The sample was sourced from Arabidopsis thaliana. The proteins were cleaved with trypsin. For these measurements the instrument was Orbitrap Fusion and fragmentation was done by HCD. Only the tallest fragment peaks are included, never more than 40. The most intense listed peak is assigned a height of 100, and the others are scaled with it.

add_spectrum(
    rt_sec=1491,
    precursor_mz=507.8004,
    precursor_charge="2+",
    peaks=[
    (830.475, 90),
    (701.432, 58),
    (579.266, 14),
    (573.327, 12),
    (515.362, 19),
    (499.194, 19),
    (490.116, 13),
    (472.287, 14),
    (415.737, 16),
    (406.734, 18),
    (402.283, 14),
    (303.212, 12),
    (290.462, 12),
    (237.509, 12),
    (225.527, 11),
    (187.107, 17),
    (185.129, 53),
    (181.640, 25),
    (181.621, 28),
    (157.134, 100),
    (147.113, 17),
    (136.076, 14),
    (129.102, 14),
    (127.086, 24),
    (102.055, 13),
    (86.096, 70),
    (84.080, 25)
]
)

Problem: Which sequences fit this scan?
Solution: ALEGEIVRK
ID confidence: secure

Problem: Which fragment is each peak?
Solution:
* 147.113 = y1
* 303.212 = y2
* 402.283 = y3
* 515.362 = y4
* 701.432 = y6
* 830.475 = y7
* 415.737 = y7++
* 472.287 = y8++
* 185.129 = b2
* 129.102 = y1-H2O
* 406.734 = y7-H2O++
* 157.134 = a2
* 84.080 = imm. K-NH3
* 86.096 = imm. L/I
* 102.055 = imm. E

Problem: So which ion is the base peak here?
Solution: Peak at m/z 157.134, assigned a2: the first 2 residues (AL), charge 1+, minus CO.

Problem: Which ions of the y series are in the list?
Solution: y1, y2, y3, y4, y6, y7 and y8.

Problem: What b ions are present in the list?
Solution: b2.